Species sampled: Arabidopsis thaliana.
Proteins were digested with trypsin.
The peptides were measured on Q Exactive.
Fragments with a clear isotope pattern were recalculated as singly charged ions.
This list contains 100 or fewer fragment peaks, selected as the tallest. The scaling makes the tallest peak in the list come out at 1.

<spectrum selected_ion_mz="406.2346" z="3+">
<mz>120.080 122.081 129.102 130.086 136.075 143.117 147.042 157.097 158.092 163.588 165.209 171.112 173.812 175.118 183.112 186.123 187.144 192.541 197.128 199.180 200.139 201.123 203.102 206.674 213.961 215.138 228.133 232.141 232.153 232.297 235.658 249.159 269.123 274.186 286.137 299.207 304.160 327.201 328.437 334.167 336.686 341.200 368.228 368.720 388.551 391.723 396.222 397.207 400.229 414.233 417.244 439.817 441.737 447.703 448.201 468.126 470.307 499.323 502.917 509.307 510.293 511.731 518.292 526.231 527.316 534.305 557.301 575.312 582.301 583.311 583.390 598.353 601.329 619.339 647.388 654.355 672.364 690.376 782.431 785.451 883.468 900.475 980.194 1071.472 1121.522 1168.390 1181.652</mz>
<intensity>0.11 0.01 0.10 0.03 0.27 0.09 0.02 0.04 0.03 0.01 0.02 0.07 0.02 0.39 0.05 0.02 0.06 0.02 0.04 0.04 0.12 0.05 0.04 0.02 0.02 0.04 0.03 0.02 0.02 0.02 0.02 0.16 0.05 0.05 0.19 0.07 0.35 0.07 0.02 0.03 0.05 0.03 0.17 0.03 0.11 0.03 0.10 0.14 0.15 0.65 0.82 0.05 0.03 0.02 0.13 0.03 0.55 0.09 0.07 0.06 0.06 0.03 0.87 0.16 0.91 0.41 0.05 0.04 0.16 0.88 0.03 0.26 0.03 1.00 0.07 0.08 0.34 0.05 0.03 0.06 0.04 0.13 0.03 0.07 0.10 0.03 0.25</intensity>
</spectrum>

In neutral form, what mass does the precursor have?
Mass (neutral) 1215.682 Da, computed as (m/z − 1.00728) × 3.

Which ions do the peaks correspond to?
175.12 (y1 +R); 304.16 (y2 +E); 417.24 (y3 +L); 518.29 (y4 +T); 619.34 (y5 +T); 690.38 (y6 +A); 186.12 (b2 +KG); 299.21 (b3 +I); 414.23 (b4 +D); 527.32 (b5 +L); 598.35 (b6 +A); 158.09 (y1-NH3); 601.33 (y5-H2O); 672.36 (y6-H2O); 336.69 (y6-H2O++); 785.45 (y7-H2O); 900.48 (y8-H2O); 396.22 (b4-H2O); 397.21 (b4-NH3); 509.31 (b5-H2O); 510.29 (b5-NH3); 341.20 (b7-H2O++); 782.43 (b8-H2O); 391.72 (b8-H2O++); 499.32 (a5); 400.23 (parent-H2O+++); 143.12 (GI-CO internal); 171.11 (GI internal); 187.14 (TL-CO internal); 197.13 (TL-H2O internal); 203.10 (TT internal); 215.14 (TL internal); 286.14 (GID internal)

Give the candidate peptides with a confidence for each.
KGIDLATTLER 99%